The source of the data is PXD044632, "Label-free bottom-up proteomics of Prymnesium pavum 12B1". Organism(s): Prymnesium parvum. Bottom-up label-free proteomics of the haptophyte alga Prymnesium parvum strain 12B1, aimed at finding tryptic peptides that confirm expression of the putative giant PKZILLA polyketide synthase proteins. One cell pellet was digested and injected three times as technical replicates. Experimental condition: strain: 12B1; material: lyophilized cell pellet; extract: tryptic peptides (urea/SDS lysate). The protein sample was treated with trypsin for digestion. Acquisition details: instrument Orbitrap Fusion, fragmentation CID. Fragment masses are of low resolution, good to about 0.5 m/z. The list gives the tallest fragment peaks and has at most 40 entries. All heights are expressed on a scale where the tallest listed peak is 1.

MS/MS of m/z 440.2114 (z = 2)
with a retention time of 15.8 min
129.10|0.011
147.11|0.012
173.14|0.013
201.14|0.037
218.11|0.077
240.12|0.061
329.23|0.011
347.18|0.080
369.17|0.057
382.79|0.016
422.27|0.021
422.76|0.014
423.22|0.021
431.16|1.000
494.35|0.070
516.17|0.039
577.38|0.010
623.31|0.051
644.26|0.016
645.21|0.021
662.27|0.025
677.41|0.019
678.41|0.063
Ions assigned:
ion	m/z
y1 +K	147.11
y2 +A	218.11
y3 +E	347.18
y4 +F	494.35
y5 +E	623.31
b5	662.27
y1-H2O	129.10
y2-NH3	201.14
b2-NH3	240.12
b3-NH3	369.17
b4-NH3	516.17
b5-H2O	644.26
b5-NH3	645.21
precursor-H2O^2+	431.16
Best candidate: QQEFEAK
How sure: confident
Modifications: none | Molecular formula: C38H58N10O14 | Precursor error: -5.8 ppm | Cleavages seen: 5 of 6 | From protein: Nucleoside-diphosphate kinase (AB1Y20_009877, A0AB34K7T1) | Location: 287-293 | Protein's organism: Prymnesium parvum